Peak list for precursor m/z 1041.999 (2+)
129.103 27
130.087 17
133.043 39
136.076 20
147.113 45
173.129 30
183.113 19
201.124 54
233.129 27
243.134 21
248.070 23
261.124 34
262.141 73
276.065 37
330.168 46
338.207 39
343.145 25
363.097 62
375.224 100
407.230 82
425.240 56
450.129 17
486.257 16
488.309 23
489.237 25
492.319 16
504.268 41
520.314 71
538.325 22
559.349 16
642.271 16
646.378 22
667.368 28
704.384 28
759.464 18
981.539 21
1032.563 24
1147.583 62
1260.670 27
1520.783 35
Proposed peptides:
* LSC[Carbamidomethyl]DSPYIDASDLSAIIDK (99%)
PTMs: carbamidomethylation on C3; Molecular formula: C89H143N21O34S; Theoretical neutral mass: 2081.9827 Da; Bonds covered: 12 of 18; Neutral mass: 2081.983 Da
Marked peaks:
129.103 27 y1-H2O
130.087 17 y1-NH3
133.043 39 Imm-C(cam)
136.076 20 Imm-Y
147.113 45 y1
173.129 30 a2
183.113 19 b2-H2O
201.124 54 b2
233.129 27 int. PY-CO
243.134 21 ?
248.070 23 int. SC[Carbamidomethyl]
261.124 34 int. PY
262.141 73 y2
276.065 37 int. C[Carbamidomethyl]D
330.168 46 ?
338.207 39 ?
343.145 25 b3-H2O
363.097 62 int. SC[Carbamidomethyl]D
375.224 100 y3
407.230 82 ?
425.240 56 ?
450.129 17 int. SC[Carbamidomethyl]DS
486.257 16 ?
488.309 23 y4
489.237 25 int. PYID
492.319 16 ?
504.268 41 ?
520.314 71 ?
538.325 22 ?
559.349 16 y5
642.271 16 ?
646.378 22 y6
667.368 28 ?
704.384 28 ?
759.464 18 y7
981.539 21 ?
1032.563 24 y10
1147.583 62 y11
1260.670 27 y12
1520.783 35 y14

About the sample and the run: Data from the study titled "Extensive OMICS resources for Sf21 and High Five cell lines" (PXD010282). Organisms in this study: Spodoptera frugiperda and Trichoplusia ni. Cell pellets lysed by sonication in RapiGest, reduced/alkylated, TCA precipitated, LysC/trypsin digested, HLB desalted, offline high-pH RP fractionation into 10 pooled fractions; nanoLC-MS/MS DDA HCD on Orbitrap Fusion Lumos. Sample details: strain: Sf21; material: cells; extract: tryptic peptides, high pH reversed-phase prefractionated; method: MaxQuant Andromeda peak list, HCD FTMS. For digestion, trypsin was used. Processing: isotope clusters collapsed and converted to charge 1; other peaks left as measured.